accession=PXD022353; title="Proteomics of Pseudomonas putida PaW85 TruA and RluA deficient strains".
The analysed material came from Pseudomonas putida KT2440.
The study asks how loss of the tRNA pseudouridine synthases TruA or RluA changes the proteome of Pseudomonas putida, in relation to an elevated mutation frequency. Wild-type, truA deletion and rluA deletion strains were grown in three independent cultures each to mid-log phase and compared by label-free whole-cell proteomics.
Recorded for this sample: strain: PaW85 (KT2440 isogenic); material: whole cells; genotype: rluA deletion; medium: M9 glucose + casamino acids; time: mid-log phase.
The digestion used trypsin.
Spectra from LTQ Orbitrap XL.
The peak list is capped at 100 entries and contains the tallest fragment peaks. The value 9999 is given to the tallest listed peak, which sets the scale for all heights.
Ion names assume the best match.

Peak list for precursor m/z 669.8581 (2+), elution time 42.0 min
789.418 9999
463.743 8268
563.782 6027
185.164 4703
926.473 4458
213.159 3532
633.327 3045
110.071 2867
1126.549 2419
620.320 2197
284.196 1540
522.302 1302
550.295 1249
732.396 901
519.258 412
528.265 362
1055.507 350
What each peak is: 633.327 (y6+); 732.396 (y7+ +V); 789.418 (y8+ +G); 926.473 (y9+ +H); 463.743 (y9++); 1055.507 (y10+ +E); 528.265 (y10++); 1126.549 (y11+ +A); 563.782 (y11++); 620.320 (y12++ +I); 213.159 (b2+ +VI); 284.196 (b3+ +A); 550.295 (b5+ +EH); 519.258 (y10-H2O++); 185.164 (a2+); 522.302 (a5+); 110.071 (H immonium)
Possible identities:
- VIAEHGVANATTR (0.99)
Modifications: none
Intensity explained: 100%
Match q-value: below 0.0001
Source protein: Transcriptional regulator, TetR family (PP_2806, Q88J43)
Protein's organism: Pseudomonas putida
Precursor neutral mass: 1337.702 Da